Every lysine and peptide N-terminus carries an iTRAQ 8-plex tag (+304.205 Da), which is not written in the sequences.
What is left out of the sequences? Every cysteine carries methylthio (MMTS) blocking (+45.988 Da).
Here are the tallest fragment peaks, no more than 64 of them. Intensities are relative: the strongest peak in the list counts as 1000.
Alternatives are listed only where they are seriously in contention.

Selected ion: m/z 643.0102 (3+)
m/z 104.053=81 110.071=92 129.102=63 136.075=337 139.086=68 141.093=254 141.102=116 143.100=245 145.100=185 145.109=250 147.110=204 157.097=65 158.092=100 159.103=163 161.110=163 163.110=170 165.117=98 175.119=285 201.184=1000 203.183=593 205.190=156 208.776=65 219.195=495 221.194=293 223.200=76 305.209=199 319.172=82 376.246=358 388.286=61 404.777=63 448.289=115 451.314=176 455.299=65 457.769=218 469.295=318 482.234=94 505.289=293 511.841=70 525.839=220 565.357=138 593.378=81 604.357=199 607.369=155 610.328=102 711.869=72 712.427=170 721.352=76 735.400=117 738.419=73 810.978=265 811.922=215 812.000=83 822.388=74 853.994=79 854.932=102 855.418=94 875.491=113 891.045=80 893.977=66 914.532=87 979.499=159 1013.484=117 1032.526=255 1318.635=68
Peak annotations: y(1) 175.119; y(3) 319.172; y(4) 482.234; y(5) 914.532; y(5)²⁺ 457.769; y(9)²⁺ 711.869; b(1) 376.246; b(2) 505.289; b(3) 604.357; b(4) 735.400; b(6) 1013.484; y(1)-NH3 158.092; immonium M 104.053; immonium Y 136.075; whole tag 305.209
Best candidate: AEVMYDKYSGR
Confidence in the match: 0.99
Mods: only the fixed ones
Elemental formula: C71[13C]14H135N21[15N]2O25S
Explained intensity: 24%
Bonds covered: 8 of 10
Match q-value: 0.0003
Precursor neutral mass: 1926.009 Da
Stretches of unproven order: Y5-D6, S9-G10

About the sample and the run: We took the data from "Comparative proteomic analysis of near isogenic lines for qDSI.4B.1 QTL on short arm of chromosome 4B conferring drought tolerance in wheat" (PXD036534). In terms of species, the sample is from Triticum aestivum. Experimental condition: strain: near-isogenic line pair qDSI.4B.1-8; material: flag leaf; time: 7 days after anthesis; fraction: 8. The digestion used trypsin. Spectrometer: Q Exactive HF.